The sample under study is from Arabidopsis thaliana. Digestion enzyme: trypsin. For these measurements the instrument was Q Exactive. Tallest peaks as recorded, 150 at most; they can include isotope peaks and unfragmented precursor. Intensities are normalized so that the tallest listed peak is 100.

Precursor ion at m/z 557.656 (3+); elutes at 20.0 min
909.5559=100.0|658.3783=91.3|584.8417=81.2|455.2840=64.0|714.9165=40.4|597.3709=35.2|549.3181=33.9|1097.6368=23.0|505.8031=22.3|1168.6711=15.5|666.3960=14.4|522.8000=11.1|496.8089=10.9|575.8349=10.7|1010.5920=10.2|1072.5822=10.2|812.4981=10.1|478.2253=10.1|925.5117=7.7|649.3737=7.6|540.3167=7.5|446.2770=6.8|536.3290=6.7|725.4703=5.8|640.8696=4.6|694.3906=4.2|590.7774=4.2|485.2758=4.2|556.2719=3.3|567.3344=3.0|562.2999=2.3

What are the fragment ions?
597.3709 [y5]; 725.4703 [y6]; 812.4981 [y7]; 909.5559 [y8]; 455.2840 [y8^2+]; 1010.5920 [y9]; 505.8031 [y9^2+]; 1097.6368 [y10]; 549.3181 [y10^2+]; 1168.6711 [y11]; 584.8417 [y11^2+]; 658.3783 [y12^2+]; 714.9165 [y13^2+]; 446.2770 [y8-H2O^2+]; 496.8089 [y9-H2O^2+]; 540.3167 [y10-H2O^2+]; 575.8349 [y11-H2O^2+]; 649.3737 [y12-H2O^2+]; 485.2758 [b4-H2O]; 666.3960 [PSKPQK internal]

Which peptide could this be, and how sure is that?
ELLFASTPSKPQKPK (99%)

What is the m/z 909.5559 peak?
The signal at m/z 909.5559 corresponds to y8, namely the last 8 residues (PSKPQKPK), charge 1+.

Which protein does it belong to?
peroxidase (AT9943_LOCUS19928, A0A7G2FAV7), residues 789 to 803; number of other genes with the same peptide: 1.

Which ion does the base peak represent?
That's y8 at m/z 909.5559, in other words the last 8 residues (PSKPQKPK), charge 1+.